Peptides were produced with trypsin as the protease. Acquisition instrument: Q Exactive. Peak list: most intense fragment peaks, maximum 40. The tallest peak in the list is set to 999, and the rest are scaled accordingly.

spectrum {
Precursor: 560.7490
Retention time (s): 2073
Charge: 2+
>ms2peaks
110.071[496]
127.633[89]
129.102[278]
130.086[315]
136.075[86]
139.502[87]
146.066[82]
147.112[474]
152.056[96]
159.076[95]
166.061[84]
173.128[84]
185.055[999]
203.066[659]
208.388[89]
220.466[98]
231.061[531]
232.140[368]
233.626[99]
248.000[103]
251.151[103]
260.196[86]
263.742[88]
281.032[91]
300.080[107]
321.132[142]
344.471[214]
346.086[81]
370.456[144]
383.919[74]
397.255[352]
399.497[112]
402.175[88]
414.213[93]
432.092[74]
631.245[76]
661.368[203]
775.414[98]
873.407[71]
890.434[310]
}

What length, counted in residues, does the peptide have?
It has 9 residues.

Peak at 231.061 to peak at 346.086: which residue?
Spacing 115.025 -> aspartate (D), residue mass 115.027.

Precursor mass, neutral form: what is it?
1119.483 Da. Working: subtract the proton mass 1.00728 from the m/z, then multiply by 2.

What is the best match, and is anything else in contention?
* DDDNTYHLK, 0.99

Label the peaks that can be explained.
{"H immonium": 110.07, "y1-H2O": 129.10, "y1-NH3": 130.09, "Y immonium": 136.08, "y1": 147.11, "a2": 203.07, "b2": 231.06, "internal HL": 251.15, "y2": 260.20, "b3": 346.09, "y3": 397.26, "internal TYH": 402.18, "internal YHL": 414.21, "y5": 661.37, "y6": 775.41, "y7-NH3": 873.41, "y7": 890.43}